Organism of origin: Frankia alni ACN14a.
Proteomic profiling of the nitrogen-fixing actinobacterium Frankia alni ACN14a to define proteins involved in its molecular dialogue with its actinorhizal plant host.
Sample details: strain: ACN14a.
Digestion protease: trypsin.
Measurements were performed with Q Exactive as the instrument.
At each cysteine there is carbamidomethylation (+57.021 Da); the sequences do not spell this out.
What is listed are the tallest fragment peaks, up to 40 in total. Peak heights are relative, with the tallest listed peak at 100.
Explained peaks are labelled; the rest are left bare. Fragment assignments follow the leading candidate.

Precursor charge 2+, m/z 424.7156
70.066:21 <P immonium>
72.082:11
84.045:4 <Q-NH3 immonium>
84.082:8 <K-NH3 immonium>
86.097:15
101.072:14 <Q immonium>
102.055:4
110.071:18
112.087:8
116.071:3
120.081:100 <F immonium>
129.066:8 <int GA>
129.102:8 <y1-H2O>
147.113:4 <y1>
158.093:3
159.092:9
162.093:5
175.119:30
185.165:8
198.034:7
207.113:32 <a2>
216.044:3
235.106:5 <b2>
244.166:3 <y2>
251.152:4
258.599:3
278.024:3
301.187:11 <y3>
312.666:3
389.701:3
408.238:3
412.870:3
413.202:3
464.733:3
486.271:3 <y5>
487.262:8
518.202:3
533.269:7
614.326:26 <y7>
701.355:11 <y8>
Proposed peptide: FSGAGQGPK (0.99)
Modified residues: none; Molecular formula: C37H57N11O12; Calculated monoisotopic mass: 847.4188 Da; Bond coverage: 6 of 8; Neutral mass: 847.417 Da